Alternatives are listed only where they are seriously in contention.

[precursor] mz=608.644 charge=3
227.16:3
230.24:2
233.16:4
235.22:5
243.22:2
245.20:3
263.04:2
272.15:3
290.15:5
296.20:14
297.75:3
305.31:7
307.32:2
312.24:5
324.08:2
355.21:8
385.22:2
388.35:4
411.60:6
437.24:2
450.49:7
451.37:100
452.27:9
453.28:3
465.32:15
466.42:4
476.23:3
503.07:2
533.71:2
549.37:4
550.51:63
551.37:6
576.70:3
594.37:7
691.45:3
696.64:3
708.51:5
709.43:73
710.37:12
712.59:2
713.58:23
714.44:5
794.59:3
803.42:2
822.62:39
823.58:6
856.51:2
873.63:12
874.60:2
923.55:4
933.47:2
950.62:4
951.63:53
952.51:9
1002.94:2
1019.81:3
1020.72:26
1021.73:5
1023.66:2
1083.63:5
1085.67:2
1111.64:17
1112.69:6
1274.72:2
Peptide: [+304.2071]-C[+57.0215]EDLEC[+57.0215]YVK[+304.2071]
Assignment confidence: near certain, 99%
Chemical formula: C66[13C]14H128N14[15N]4O25S2
Share of listed intensity explained: 72%
Backbone bonds with an ion: 8 of 8
Species: Homo sapiens
Measured neutral mass: 1822.910 Da
Order not shown by the fragments: none
Marked peaks: 451.37 = y1 | 550.51 = y2 | 713.58 = y3 | 873.63 = y4 | 465.32 = b1 | 594.37 = b2 | 709.43 = b3 | 822.62 = b4 | 951.63 = b5 | 1111.64 = b6 | 1274.72 = b7 | 691.45 = b3-H2O | 452.27 = y1 M+1 | 466.42 = b1 M+1 | 551.37 = y2 M+1 | 710.37 = b3 M+1 | 714.44 = y3 M+1 | 823.58 = b4 M+1 | 874.60 = y4 M+1 | 952.51 = b5 M+1 | 1112.69 = b6 M+1

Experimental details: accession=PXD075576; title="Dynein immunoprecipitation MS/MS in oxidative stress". Organism: Homo sapiens. Digest: trypsin. Instrument: Orbitrap Eclipse; fragmentation: HCD. Fragment m/z values are accurate only to about 0.5.